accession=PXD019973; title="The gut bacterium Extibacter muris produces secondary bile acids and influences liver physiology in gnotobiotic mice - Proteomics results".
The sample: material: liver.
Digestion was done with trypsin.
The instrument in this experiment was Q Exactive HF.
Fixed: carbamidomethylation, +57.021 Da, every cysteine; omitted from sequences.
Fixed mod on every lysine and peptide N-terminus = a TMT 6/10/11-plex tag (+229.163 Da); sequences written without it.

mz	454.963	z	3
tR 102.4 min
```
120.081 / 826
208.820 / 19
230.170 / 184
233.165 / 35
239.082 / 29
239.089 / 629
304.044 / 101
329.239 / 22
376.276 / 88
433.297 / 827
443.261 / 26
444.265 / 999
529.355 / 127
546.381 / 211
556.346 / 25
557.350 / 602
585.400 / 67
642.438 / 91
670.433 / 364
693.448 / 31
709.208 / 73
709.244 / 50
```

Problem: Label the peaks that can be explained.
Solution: y(1) +K 376.276; y(2) +G 433.297; y(3) +L 546.381; y(4) +F 693.448; b(1) +V 329.239; b(2) +D 444.265; b(3) +L 557.350; b(4) +L 670.433; a(3) 529.355; a(4) 642.438; Imm-F 120.081; tag ion 230.170

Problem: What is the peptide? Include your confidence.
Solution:
- VDLLFLGK (prob. 99%)

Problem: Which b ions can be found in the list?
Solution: b1, b2, b3 and b4.

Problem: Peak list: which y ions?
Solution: y1, y2, y3 and y4.

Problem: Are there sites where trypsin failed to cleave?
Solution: Count: 0.